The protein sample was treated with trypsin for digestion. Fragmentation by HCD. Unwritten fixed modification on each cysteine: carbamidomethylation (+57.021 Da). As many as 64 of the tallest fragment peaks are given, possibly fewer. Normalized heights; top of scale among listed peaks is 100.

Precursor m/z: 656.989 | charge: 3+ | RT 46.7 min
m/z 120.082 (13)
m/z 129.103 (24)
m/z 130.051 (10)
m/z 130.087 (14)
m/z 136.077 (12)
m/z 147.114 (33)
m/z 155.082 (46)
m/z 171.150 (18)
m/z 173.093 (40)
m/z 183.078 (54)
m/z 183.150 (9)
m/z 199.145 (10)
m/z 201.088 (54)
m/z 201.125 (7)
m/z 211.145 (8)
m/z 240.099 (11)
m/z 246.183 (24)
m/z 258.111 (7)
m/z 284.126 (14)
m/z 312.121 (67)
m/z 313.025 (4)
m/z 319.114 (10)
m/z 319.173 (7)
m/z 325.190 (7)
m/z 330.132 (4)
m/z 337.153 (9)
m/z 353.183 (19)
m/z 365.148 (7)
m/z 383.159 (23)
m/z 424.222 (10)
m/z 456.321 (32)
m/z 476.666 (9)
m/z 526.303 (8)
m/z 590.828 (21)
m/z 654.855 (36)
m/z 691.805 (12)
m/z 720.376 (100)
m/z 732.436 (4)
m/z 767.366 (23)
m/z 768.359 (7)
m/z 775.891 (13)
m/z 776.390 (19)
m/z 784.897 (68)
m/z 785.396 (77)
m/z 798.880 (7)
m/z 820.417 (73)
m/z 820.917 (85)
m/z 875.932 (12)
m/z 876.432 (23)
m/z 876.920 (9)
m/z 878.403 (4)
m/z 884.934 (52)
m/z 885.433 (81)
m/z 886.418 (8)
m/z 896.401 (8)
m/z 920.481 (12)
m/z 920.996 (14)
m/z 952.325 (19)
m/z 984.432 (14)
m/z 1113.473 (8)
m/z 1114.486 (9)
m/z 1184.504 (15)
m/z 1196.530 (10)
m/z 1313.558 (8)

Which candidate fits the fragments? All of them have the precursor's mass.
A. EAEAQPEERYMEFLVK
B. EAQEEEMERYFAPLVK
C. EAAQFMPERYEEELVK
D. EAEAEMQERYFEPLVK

(D)
Count the b and y ions that match: 7 for A, 6 for B, 5 for C and 13 for D.

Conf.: 99%
Annotated peaks: y11++ = 720.376; y13++ 13C = 820.917; y14++ 13C = 885.433; y12++ 13C = 785.396; y13++ = 820.417; y12++ = 784.897; b3-H2O = 312.121; b2-H2O = 183.078; b2 = 201.088; y14++ = 884.934; a2 = 173.093; y10++ = 654.855; y1 = 147.114; y4 = 456.321; y2 = 246.183; y1-H2O = 129.103; y14-NH3++ = 876.432; b4-H2O = 383.159; y9++ = 590.828; y12-NH3++ = 776.390; y1-NH3 = 130.087; imm F = 120.082; y12-H2O++ = 775.891; y14-H2O++ = 875.932; imm Y = 136.077; internal QE-H2O = 240.099; internal PL-CO = 183.150; y8++ = 526.303; internal PL = 211.145; internal QE = 258.111; y6 = 732.436; b3 = 330.132